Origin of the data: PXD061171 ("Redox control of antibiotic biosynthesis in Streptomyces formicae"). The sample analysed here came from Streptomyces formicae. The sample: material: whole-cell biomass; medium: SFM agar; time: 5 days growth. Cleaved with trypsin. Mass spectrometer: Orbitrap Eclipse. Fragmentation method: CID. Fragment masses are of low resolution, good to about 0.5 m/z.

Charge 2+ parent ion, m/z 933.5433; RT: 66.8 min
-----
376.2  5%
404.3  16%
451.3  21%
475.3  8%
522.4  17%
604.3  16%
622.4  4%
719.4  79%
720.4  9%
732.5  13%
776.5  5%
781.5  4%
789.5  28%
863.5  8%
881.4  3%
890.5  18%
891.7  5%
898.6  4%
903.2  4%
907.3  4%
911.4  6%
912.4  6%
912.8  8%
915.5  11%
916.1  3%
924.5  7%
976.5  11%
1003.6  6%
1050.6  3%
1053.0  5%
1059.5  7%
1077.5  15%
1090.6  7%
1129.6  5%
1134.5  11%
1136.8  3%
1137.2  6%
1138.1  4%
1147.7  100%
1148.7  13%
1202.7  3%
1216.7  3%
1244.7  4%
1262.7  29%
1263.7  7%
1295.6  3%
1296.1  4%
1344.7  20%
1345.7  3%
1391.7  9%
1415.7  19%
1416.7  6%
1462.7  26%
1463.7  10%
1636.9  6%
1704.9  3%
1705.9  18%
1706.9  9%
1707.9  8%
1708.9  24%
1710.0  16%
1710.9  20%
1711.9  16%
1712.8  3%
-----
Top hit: [+304.2071]-VAEDGSLTGPIAK[+304.2071]
Confidence: confident, 99%
Not ruled out: none
Mods: a TMTpro tag on the N-terminus and a TMTpro tag on K13 | Elemental formula: C70[13C]14H142N16[15N]4O26 | Calculated mass: 1865.0755 Da | Taxon: Streptomyces formicae
Fragment assignments:
376.2 a1
404.3 b1
451.3 y1
475.3 b2
522.4 y2
604.3 b3
719.4 b4
720.4 b4 iso1
732.5 y4
776.5 b5
789.5 y5
863.5 b6
890.5 y6
891.7 y6 iso1
924.5 prec-H2O++
976.5 b7
1003.6 y7
1059.5 b8-H2O
1077.5 b8
1090.6 y8
1129.6 y9-H2O
1134.5 b9
1147.7 y9
1148.7 y9 iso1
1244.7 y10-H2O
1262.7 y10
1263.7 y10 iso1
1344.7 b11
1345.7 b11 iso1
1391.7 y11
1415.7 b12
1416.7 b12 iso1
1462.7 y12
1463.7 y12 iso1